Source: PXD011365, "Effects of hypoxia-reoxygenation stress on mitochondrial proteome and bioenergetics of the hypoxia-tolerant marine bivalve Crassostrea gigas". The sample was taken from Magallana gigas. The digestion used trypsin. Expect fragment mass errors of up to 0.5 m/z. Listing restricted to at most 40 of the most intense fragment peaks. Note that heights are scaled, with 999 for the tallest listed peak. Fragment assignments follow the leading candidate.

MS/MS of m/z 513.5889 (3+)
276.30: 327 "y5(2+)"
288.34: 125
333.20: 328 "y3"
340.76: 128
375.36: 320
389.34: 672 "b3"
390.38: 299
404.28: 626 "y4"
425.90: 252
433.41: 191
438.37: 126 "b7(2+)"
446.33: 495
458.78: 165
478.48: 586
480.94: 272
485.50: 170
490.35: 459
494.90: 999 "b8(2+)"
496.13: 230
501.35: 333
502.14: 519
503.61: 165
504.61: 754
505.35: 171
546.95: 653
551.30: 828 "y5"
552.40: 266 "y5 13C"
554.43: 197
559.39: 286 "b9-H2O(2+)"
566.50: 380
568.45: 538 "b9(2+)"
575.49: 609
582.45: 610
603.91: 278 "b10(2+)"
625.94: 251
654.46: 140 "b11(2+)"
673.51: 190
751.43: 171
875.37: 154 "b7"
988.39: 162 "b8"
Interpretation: MEKELDELFATGR [almost certain]
Formula: C66H107N17O23S; Cleavages seen: 6 of 12; Observed mass: 1537.745 Da; Residues the ladder does not order: M1-K3, E4-E7, G12-R13